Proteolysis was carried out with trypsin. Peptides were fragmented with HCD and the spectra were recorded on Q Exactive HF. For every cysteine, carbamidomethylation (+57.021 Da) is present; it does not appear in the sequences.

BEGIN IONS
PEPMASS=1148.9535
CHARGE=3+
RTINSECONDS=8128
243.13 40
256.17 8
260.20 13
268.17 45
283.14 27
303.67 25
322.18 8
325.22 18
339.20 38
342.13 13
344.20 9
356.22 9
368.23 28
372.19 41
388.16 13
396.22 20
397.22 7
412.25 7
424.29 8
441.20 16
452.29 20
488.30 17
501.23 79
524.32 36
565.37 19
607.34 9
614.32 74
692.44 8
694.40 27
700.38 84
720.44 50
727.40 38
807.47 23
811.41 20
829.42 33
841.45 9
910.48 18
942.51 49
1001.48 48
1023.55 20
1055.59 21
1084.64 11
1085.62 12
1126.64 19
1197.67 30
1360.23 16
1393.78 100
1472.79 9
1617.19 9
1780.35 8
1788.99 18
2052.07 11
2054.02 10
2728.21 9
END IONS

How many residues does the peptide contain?
Residue count: 31.

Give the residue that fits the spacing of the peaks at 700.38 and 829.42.
The gap equals 129.04 and corresponds to glutamate (E), which has a residue mass of 129.04.

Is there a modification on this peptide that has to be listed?
Yes, the peptide carries cyclisation to pyroglutamate on the N-terminus.

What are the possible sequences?
- (pyro)-QFLELLNCLMSPVKPQGIPVAALLEPDEVLK - 0.99

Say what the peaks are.
LE internal 243.13
AAL internal 256.17
y2 260.20
GIP internal 268.17
PQG internal 283.14
PVK internal 325.22
PVAA internal 339.20
EPD internal 342.13
a3 344.20
LEL internal 356.22
b3 372.19
PQGI internal 396.22
PDEV internal 441.20
PVAAL internal 452.29
y4 488.30
b4 501.23
PVAALL internal 565.37
b5 614.32
y6 700.38
b6 727.40
y7-18 811.41
y7 829.42
b7 841.45
y8 942.51
b8 1001.48
y9 1055.59
y10 1126.64
y11 1197.67
y13 1393.78
y27^2 1472.79
y17 1788.99
b18 2052.07

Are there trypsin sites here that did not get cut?
None were missed.